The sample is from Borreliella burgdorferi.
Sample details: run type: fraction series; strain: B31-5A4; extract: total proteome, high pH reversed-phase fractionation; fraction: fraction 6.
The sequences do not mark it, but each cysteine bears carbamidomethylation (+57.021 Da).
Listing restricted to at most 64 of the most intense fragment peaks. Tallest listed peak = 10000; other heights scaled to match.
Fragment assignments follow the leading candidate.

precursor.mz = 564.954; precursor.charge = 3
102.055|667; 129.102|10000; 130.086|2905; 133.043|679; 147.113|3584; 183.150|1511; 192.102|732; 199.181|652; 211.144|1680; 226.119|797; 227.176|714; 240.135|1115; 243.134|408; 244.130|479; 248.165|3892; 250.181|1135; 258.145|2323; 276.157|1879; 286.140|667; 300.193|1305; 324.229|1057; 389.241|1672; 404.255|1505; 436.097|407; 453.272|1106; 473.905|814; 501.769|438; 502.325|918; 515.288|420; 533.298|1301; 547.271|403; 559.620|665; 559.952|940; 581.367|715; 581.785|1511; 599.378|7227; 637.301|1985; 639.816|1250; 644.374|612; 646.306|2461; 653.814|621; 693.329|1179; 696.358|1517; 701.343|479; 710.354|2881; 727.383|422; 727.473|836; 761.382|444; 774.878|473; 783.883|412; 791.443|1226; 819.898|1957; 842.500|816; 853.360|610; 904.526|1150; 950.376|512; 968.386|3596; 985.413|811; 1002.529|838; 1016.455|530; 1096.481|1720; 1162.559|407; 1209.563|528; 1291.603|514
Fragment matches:
- 102.055: immonium E
- 129.102: y1-H2O
- 130.086: y1-NH3
- 147.113: y1
- 258.145: y2-H2O
- 276.157: y2
- 300.193: y5^2
- 324.229: internal-PLL
- 389.241: y3
- 453.272: internal-PLLE
- 502.325: y4
- 581.367: y5-H2O
- 599.378: y5
- 727.473: y6
- 842.500: y7
What it could be:
1. KS(+79.97)FKIS(+79.97)DKPLLEK (confident)
Modifications: phosphorylation on S2 and phosphorylation on S6
Theoretical neutral mass: 1691.8300 Da
Cleavages seen: 7 of 12
Precursor neutral mass: 1691.840 Da
Residues whose order the peaks leave open: K1-S6